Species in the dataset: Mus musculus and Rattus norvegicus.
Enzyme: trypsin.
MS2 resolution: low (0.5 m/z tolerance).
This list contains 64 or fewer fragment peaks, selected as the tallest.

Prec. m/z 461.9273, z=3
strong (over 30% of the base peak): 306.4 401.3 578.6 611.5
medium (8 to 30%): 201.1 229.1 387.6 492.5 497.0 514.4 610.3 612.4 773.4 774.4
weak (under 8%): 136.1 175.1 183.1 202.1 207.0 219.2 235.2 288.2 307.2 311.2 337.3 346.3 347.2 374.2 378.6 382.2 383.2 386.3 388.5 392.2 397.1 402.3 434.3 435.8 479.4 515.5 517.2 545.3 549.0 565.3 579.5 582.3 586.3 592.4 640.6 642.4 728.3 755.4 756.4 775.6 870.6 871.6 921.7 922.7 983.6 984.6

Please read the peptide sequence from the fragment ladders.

Neutral precursor mass: 1382.760 Da, from m/z 461.9273 at charge 3+.

The y series goes from the C-terminus, and its starting value is water plus a proton (19.018):
y2 288.2: +269.2 = a gap that fits L/I + R (order open)
y3 401.3: +113.1 = L/I
y4 514.4: +113.1 = L/I
y5 611.5: +97.1 = P
y7 921.7: +310.2 = a gap that fits F + Y, or M(+15.99) + Y (order open)
What remains between the final y ion and the whole peptide (MH+)? 462.1 = residues left unassigned

Stepping through the b ions from the N-terminus, beginning from a proton (1.007):
b2 229.1: +228.1 = a gap that fits D + L/I, or E + V, or M + P, or N + N (order open)
b3 392.2: +163.1 = Y
b5 610.3: +218.1 = a gap that fits A + F, or A + M(+15.99), or M + S (order open)
b6 773.4: +163.1 = Y
b7 870.6: +97.2 = P

From b 392.2, y 921.7 and the neutral mass: 70.9 = A
From b 610.3, y 921.7 and the neutral mass: 147.2 = F

Putting the steps together: [228.1 Da]YAFYPLL[269.2 Da]. This is not a full sequence. L stands for leucine or isoleucine, which have the same mass.

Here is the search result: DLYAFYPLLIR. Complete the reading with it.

Gap 228.1 -> DL (228.111)
Gap 269.2 -> IR (269.185)
The whole peptide comes to 1382.760 Da, against 1382.760 measured.

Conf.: very strong, 99%
Annotated peaks: Imm-Y = 136.1 | a2+ or y3++ = 201.1 | b2+ = 229.1 | y2+ = 288.2 | y5++ = 306.4 | b3-H2O+ = 374.2 | b6++ or y6++ = 387.6 | b3+ = 392.2 | y3+ = 401.3 | y3+ isotope = 402.3 | b7++ = 435.8 | b8++ = 492.5 | y8++ = 497.0 | y4+ = 514.4 | y4+ isotope = 515.5 | b9++ = 549.0 | y9++ = 578.6 | b5-H2O+ = 592.4 | b5+ = 610.3 | y5+ = 611.5 | y5+ isotope = 612.4 | b6+ = 773.4 | b7+ = 870.6 | b7+ isotope = 871.6 | y7+ = 921.7